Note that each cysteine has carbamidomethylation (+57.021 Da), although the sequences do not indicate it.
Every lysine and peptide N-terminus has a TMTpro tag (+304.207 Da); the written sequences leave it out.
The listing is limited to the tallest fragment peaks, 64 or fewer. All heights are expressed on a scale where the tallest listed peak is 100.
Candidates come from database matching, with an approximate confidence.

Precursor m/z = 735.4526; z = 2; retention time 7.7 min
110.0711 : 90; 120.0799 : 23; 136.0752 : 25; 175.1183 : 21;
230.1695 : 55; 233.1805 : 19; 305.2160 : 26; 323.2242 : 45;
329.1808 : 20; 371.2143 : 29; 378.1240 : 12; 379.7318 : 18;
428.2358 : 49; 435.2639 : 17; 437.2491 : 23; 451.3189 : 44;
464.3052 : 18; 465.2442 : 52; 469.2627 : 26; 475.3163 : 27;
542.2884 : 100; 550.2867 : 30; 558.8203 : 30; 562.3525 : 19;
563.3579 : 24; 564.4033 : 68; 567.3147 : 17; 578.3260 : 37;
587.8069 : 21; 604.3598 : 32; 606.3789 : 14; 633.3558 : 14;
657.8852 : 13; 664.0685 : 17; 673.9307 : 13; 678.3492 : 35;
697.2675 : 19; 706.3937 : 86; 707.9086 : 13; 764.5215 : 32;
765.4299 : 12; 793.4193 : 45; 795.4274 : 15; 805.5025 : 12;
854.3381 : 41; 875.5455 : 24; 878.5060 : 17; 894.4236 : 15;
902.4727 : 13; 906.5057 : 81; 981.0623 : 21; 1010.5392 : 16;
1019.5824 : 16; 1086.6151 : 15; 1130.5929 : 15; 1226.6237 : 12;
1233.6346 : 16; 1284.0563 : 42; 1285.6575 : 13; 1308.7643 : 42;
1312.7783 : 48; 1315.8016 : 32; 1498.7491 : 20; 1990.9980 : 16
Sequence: CIQSILK (near certain, 99%)
Calculated monoisotopic mass: 1468.8933 Da | Error: -1.8 ppm | Bonds covered: 6 of 6 | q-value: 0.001 | Protein: Nuclear pore complex protein Nup88 (NUP88, Q99567) | Position in protein: 713-719 | Taxon: Homo sapiens | Observed mass: 1468.891 Da | Stretches of unproven order: none
Annotated peaks: 451.3189 is y1, 564.4033 is y2, 764.5215 is y4, 465.2442 is b1, 578.3260 is b2, 706.3937 is b3, 793.4193 is b4, 906.5057 is b5, 1019.5824 is b6, 875.5455 is y5-17, 437.2491 is a1, 878.5060 is a5, 329.1808 is internal IQS, 305.2160 is intact tag

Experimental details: Species sampled: Homo sapiens. The sample: run type: fraction series; material: spinal cord tissue; extract: high-pH reversed-phase peptide fraction; fraction: 24. The protease here was trypsin. Instrument: Orbitrap Astral; fragmentation: HCD.